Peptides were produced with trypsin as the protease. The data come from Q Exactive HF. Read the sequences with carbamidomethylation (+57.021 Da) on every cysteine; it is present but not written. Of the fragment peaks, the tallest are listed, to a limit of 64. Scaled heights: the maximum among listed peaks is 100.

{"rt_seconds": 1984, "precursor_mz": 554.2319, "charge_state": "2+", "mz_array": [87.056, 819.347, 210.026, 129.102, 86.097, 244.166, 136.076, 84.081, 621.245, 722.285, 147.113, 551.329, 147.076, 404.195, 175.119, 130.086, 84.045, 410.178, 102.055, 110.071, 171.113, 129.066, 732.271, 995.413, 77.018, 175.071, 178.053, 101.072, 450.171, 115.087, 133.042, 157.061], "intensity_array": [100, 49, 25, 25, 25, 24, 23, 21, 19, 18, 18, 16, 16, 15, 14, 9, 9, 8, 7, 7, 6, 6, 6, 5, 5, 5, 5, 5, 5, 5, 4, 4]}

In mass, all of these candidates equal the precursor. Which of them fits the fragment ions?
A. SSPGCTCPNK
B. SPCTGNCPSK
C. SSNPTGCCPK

C, SSNPTGCCPK. For the b and y ions, the match counts are 2 for A, 1 for B and 8 for C.

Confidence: 99%
Marked peaks: 84.081 immonium K-NH3, 87.056 immonium N, 129.102 y1-H2O+, 130.086 y1-NH3+, 133.042 immonium C(cam), 147.076 a2+, 147.113 y1+, 157.061 b2-H2O+, 175.071 b2+, 244.166 y2+, 404.195 y3+, 410.178 y7++, 621.245 y5+, 722.285 y6+, 819.347 y7+